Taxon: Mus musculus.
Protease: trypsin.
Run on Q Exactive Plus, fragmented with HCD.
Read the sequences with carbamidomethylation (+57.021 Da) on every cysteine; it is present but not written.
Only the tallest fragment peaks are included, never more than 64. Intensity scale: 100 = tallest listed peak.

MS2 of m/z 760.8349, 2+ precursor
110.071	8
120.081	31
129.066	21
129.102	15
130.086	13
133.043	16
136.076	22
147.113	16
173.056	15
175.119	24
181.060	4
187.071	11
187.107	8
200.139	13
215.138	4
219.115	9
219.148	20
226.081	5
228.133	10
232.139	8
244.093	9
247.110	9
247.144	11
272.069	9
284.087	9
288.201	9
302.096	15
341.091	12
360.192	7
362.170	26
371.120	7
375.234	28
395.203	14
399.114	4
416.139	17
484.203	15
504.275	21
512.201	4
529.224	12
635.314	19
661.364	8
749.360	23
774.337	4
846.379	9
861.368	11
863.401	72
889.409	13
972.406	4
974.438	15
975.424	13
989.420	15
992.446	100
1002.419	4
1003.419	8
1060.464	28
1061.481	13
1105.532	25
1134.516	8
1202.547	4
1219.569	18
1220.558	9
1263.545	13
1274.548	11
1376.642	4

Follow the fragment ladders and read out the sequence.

Taking the precursor at m/z 760.8349 with its charge of 2+, we get a neutral mass of 1519.655 Da.

The y series goes from the C-terminus, and its starting value is water plus a proton (19.018):
y1 175.119: +156.101 = R
y2 288.201: +113.082 = L/I
y3 375.234: +87.033 = S
y4 504.275: +129.041 = E
y5 635.314: +131.039 = M
y6 749.360: +114.046 = N
y7 863.401: +114.041 = N
y8 992.446: +129.045 = E
y9 1105.532: +113.086 = L/I
y10 1219.569: +114.037 = N
MH+ exceeds the last y ion by 301.09, corresponding to maybe D + W; order not shown

b ions, from the N-terminus, starting at a proton (1.007):
b2 173.056: +172.049 = maybe D + G; order not shown
b3 302.096: +129.040 = E
b4 416.139: +114.043 = N
b5 529.224: +113.085 = L/I

These steps get as far as [gap 172.049]ENLENNMESLR, leaving the gaps open. Leu and Ile weigh the same, so both are written L.

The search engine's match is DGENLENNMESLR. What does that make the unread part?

172.049: DG, 172.048 by calculation
The whole peptide comes to 1519.657 Da, against 1519.655 measured.

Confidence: 0.99
Peak identities:
| m/z | ion |
|---|---|
| 173.056 | b_2 |
| 175.119 | y_1 |
| 187.071 | int(GE) |
| 200.139 | int(NL-CO) |
| 226.081 | int(EN-H2O) |
| 228.133 | int(NL) |
| 244.093 | int(EN) |
| 284.087 | b_3-H2O |
| 288.201 | y_2 |
| 302.096 | b_3 |
| 375.234 | y_3 |
| 399.114 | b_4-NH3 |
| 416.139 | b_4 |
| 504.275 | y_4 |
| 512.201 | b_5-NH3 |
| 529.224 | b_5 |
| 635.314 | y_5 |
| 749.360 | y_6 |
| 846.379 | y_7-NH3 |
| 863.401 | y_7 |
| 974.438 | y_8-H2O |
| 975.424 | y_8-NH3 |
| 992.446 | y_8 |
| 1105.532 | y_9 |
| 1202.547 | y_10-NH3 |
| 1219.569 | y_10 |
Probable co-eluting peptide: FVDVAQSTYDYGR, charge 2, m/z 760.86; its peaks: y_2 232.139, b_2 247.144, b_3 362.170, y_3 395.203, y_6 774.337, y_7 861.368, y_9 1060.464